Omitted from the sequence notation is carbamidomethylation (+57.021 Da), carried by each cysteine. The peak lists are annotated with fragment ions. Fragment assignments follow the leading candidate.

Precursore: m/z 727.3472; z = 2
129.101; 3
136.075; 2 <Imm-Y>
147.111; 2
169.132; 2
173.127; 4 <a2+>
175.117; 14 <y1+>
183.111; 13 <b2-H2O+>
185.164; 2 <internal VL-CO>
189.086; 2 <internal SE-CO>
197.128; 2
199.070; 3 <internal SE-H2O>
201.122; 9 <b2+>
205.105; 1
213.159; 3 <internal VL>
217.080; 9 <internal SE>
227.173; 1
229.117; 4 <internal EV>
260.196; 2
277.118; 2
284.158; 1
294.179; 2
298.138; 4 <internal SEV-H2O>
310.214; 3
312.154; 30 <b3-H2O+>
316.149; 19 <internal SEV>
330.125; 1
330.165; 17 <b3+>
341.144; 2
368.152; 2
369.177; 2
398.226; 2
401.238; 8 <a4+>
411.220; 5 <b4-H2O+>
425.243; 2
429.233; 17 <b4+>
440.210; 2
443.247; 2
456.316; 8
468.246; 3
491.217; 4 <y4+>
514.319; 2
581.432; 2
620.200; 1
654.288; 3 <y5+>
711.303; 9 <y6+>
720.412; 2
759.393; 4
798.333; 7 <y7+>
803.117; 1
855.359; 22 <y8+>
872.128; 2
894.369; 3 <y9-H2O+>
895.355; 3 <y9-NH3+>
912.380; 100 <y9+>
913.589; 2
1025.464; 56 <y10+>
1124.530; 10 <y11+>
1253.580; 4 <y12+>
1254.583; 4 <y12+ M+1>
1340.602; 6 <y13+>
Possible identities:
  ISEVLGGSGYNSDR	99%
Mods: none
Monoisotopic mass: 1452.6845 Da
Share of listed intensity explained: 86%
Bond coverage: 11 of 13
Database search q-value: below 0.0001
Protein match: Protein EFR3 homolog B (EFR3B, Q9Y2G0)
Position in protein: 660-673
Taxon: Homo sapiens
Precursor neutral mass: 1452.680 Da
Stretches of unproven order: N11-D13

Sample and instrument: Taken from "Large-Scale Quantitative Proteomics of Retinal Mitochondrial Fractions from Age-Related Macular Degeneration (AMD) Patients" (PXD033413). In terms of species, the sample is from Homo sapiens. Experimental condition: material: retinal pigment epithelium, organelle-enriched fraction; clinical group: no AMD (Minnesota Grading System stage 1). Digested with trypsin. Mass spectrometer used: Orbitrap Fusion Lumos.